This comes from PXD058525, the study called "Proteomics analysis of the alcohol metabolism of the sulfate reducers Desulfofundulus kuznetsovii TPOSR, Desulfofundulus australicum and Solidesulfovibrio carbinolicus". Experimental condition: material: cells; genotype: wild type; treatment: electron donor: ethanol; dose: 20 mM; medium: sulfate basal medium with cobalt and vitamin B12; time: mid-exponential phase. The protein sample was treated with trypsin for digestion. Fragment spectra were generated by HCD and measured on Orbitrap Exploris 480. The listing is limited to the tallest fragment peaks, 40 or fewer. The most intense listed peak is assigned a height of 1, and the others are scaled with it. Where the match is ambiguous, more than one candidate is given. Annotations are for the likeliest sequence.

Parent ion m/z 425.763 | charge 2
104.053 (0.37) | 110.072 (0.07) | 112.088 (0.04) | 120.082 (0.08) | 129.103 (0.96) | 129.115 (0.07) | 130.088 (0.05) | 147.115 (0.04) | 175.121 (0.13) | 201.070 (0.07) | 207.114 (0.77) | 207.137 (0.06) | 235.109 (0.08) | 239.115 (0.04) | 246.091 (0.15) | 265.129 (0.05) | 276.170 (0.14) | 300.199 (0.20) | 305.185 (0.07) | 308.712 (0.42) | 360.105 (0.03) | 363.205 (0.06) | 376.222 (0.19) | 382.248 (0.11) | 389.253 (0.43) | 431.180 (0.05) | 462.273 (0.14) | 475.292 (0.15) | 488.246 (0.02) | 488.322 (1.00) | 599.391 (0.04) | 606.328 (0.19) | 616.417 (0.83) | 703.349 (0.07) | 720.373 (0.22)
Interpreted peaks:
- 112.088: imm R-NH3
- 120.082: imm F
- 129.115: imm R
- 175.121: y1
- 207.114: a2
- 235.109: b2
- 276.170: y2
- 300.199: y5-NH3²⁺
- 308.712: y5²⁺
- 363.205: b3
- 382.248: y6²⁺
- 389.253: y3
- 462.273: b4
- 488.322: y4
- 599.391: y5-NH3
- 616.417: y5
Putative peptide: SFKVITR, 99%
Molecular formula: C39H67N11O10
Monoisotopic mass: 849.5072 Da
Share of listed intensity explained: 61%
Cleavages seen: 6 of 6
Neutral mass: 849.511 Da
Stretches of unproven order: none